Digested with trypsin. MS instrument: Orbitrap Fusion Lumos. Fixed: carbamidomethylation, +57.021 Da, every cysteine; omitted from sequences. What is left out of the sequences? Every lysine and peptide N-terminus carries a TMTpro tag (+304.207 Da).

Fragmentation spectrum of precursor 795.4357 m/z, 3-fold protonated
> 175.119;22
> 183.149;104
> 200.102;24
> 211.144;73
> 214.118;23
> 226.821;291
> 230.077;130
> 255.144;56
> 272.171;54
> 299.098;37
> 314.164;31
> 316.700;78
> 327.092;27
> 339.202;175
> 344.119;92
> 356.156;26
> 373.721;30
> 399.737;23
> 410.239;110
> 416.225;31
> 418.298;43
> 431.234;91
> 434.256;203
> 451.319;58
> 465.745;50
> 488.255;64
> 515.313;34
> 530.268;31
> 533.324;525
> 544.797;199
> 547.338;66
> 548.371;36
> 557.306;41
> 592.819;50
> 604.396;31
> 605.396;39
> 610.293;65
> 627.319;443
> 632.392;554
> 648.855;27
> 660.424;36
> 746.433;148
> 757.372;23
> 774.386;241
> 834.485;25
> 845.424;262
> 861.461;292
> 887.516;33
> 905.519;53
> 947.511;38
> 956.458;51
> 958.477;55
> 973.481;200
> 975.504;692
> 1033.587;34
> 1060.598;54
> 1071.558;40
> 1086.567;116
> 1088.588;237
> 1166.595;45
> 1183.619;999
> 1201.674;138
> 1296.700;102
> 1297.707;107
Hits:
1. EVVNDNILPLQAFPNGSPR | 99%
Modified residues: only the fixed ones; Chemical formula: C100[13C]7H171N27[15N]2O32; Calculated mass: 2383.2820 Da; Bonds covered: 17 of 18; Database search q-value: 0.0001; Order not shown by the fragments: G16-S17
Ions assigned:
1183.619  y(11)
975.504  b(6)
632.392  b(3)
533.324  b(2)
627.319  y(6)
861.461  b(5)
845.424  y(8)
774.386  y(7)
1088.588  b(7)
434.256  b(1)
973.481  y(9)
339.202  int PLQ
746.433  b(4)
1201.674  b(8)
230.077  int ND
1086.567  y(10)
410.239  int PLQA
1297.707  y(12) iso1
183.149  int LP-CO
1296.700  y(12)
344.119  int NDN
211.144  int LP
610.293  y(6)-NH3
255.144  y(2)-NH3
958.477  b(6)-NH3
272.171  y(2)
1060.598  a(7)
956.458  y(9)-NH3
1166.595  y(11)-NH3
557.306  int PLQAF
1071.558  b(7)-NH3
947.511  a(6)
515.313  b(2)-H2O
530.268  y(5)
416.225  y(4)
314.164  y(6)++
604.396  a(3)
648.855  y(12)++
356.156  int PNGS
200.102  y(4)-NH3++
214.118  int VN
175.119  y(1)